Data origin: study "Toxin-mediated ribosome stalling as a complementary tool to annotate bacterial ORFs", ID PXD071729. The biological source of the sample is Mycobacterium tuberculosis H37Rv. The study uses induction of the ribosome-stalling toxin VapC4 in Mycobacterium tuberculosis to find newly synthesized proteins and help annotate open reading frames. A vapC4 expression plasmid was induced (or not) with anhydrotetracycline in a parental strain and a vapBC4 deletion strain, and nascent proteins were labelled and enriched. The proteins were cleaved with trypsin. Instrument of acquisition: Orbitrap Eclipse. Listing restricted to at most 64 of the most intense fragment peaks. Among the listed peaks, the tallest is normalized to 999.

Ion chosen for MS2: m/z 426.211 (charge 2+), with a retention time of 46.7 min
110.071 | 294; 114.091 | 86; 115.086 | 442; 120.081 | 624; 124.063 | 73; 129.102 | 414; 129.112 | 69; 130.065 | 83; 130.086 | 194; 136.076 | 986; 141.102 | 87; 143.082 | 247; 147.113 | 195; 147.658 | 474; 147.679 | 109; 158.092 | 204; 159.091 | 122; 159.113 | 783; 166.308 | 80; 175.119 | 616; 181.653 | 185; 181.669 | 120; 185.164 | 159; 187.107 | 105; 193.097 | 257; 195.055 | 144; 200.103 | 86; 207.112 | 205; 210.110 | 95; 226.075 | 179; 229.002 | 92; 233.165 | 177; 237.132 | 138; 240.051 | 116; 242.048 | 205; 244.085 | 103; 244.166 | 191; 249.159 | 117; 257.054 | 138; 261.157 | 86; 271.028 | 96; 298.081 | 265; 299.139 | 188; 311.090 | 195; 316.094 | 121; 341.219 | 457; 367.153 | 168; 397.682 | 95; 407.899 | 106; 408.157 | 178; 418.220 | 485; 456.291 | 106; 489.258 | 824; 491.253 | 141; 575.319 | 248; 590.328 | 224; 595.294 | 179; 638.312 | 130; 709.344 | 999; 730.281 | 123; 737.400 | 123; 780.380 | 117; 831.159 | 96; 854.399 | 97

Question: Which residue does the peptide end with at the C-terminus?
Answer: Arginine [R].

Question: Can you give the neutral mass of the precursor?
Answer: 850.407 Da, obtained as 2 × (m/z − 1.00728).

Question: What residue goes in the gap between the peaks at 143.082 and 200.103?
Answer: Between the peaks lies a gap of 57.021, matching glycine (G), for which the residue mass is 57.021.

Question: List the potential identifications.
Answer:
  AAGYAGWR: 99%

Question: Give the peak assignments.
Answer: 175.119 -> y1, 418.220 -> y3, 489.258 -> y4, 709.344 -> y6, 780.380 -> y7, 143.082 -> b2, 200.103 -> b3, 158.092 -> y1-NH3, 115.086 -> a2, 136.076 -> imm(Y), 159.091 -> imm(W)

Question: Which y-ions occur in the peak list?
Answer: y1, y3, y4, y6 and y7.